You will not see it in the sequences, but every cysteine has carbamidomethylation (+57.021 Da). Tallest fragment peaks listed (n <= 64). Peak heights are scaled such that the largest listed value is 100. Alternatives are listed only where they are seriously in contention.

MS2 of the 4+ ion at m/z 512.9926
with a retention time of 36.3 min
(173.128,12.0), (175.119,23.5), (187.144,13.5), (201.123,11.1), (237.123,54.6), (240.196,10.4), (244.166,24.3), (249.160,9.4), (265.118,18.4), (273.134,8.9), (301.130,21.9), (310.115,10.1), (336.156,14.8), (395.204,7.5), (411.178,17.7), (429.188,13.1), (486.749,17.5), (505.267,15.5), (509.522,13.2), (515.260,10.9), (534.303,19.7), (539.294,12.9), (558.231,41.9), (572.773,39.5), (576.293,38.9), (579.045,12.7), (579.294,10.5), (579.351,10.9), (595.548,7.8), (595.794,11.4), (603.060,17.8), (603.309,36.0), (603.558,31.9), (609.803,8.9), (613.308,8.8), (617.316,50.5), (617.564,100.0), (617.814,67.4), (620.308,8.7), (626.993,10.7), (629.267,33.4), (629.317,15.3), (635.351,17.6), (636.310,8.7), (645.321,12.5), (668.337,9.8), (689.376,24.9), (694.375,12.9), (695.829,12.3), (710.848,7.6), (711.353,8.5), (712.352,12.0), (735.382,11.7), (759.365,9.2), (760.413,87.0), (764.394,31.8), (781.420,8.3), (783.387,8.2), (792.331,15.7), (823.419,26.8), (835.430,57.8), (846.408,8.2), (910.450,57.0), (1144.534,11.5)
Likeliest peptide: HYQEAYLN(deam)GHAETPVYR
Match confidence: 99%
Competing matches: -
Formula: C92H129N25O29
Monoisotopic mass: 2047.9388 Da
Precursor error: +1.2 ppm
Matched intensity: 31%
Source protein: Nuclear receptor coactivator 3 (NCOA3, Q9Y6Q9)
Location: 318-334
Order not fixed by the main ion series: H1-Y2, P14-Y16
Annotated peaks:
(173.128,12.0) "none", (175.119,23.5) "y1", (187.144,13.5) "none", (201.123,11.1) "none", (237.123,54.6) "none", (240.196,10.4) "none", (244.166,24.3) "none", (249.160,9.4) "none", (265.118,18.4) "none", (273.134,8.9) "a2", (301.130,21.9) "b2", (310.115,10.1) "internal-N(deam)GH", (336.156,14.8) "none", (395.204,7.5) "none", (411.178,17.7) "b3-H2O", (429.188,13.1) "b3", (486.749,17.5) "y8^2", (505.267,15.5) "none", (509.522,13.2) "none", (515.260,10.9) "y9^2", (534.303,19.7) "y4", (539.294,12.9) "none", (558.231,41.9) "b4", (572.773,39.5) "y10^2", (576.293,38.9) "none", (579.045,12.7) "none", (579.294,10.5) "none", (579.351,10.9) "none", (595.548,7.8) "none", (595.794,11.4) "none", (603.060,17.8) "none", (603.309,36.0) "none", (603.558,31.9) "none", (609.803,8.9) "none", (613.308,8.8) "none", (617.316,50.5) "none", (617.564,100.0) "none", (617.814,67.4) "none", (620.308,8.7) "y11-H2O^2", (626.993,10.7) "none", (629.267,33.4) "b5", (629.317,15.3) "y11^2", (635.351,17.6) "y5", (636.310,8.7) "none", (645.321,12.5) "none", (668.337,9.8) "none", (689.376,24.9) "none", (694.375,12.9) "none", (695.829,12.3) "none", (710.848,7.6) "y12^2", (711.353,8.5) "y12^2+i", (712.352,12.0) "none", (735.382,11.7) "none", (759.365,9.2) "none", (760.413,87.0) "none", (764.394,31.8) "y6", (781.420,8.3) "none", (783.387,8.2) "none", (792.331,15.7) "b6", (823.419,26.8) "none", (835.430,57.8) "y7", (846.408,8.2) "none", (910.450,57.0) "none", (1144.534,11.5) "y10"

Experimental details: The material is from Homo sapiens. Experimental condition: strain: HEK-293T; material: cells; genotype: transient overexpression of murine AIB1 exon 5 skipped isoform (AIB1∆5); time: 24 h after transfection; treatment: pull-down with anti-AIB1 antibody; extract: AIB1 immunoprecipitate. Digestion was done with trypsin. Acquired on Orbitrap Fusion Lumos with HCD.